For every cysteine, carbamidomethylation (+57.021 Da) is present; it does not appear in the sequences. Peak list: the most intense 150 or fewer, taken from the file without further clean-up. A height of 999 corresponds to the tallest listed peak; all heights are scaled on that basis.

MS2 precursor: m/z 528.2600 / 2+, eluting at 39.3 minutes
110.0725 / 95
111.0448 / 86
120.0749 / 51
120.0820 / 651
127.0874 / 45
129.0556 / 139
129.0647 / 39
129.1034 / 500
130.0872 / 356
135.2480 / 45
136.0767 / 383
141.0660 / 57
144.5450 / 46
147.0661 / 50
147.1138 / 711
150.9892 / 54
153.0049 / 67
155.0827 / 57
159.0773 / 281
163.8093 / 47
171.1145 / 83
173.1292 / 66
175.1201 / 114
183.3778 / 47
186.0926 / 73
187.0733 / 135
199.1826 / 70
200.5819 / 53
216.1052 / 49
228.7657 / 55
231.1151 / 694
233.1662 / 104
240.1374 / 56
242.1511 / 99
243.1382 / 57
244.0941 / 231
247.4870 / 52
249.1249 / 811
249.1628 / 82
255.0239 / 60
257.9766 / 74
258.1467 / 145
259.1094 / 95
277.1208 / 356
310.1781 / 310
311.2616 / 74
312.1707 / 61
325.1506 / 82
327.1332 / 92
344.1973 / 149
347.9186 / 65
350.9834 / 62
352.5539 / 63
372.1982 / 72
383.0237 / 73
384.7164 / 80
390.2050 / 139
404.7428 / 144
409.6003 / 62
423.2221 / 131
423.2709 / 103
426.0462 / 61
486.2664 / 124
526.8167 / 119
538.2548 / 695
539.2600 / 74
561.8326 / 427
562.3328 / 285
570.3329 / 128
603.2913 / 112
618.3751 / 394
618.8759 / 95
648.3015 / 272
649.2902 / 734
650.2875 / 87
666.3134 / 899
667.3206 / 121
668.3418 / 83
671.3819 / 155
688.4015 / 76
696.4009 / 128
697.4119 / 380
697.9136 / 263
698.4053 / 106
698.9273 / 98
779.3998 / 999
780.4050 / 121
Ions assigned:
| m/z | ion |
|---|---|
| 147.1138 | y1 |
| 423.2221 | y3 |
| 538.2548 | y4 |
| 666.3134 | y5 |
| 779.3998 | y6 |
| 277.1208 | b2 |
| 390.2050 | b3 |
| 129.1034 | y1-H2O |
| 130.0872 | y1-NH3 |
| 258.1467 | y2-H2O |
| 648.3015 | y5-H2O |
| 649.2902 | y5-NH3 |
| 325.1506 | y5-NH3^2 |
| 259.1094 | b2-H2O |
| 372.1982 | b3-H2O |
| 249.1249 | a2 |
| 242.1511 | int(IQ) |
| 244.0941 | int(QD) |
| 120.0820 | immonium F |
| 539.2600 | y4 13C |
| 650.2875 | y5-NH3 13C |
| 667.3206 | y5 13C |
| 780.4050 | y6 13C |
Call: EFIQDFQ[Deamidated]K
Reliability: almost certain
Modified residues: deamidation on Q7 | Chemical formula: C49H70N10O16 | Monoisotopic mass: 1054.4971 Da | Error: +7.9 ppm | Bond coverage: 5 of 7 | Source protein: GTPase-activating protein and VPS9 domain-containing protein 1 (GAPVD1, Q14C86) | Organism: Homo sapiens

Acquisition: This one is from Homo sapiens. Digestion of the proteins employed trypsin. Fragmentation by HCD.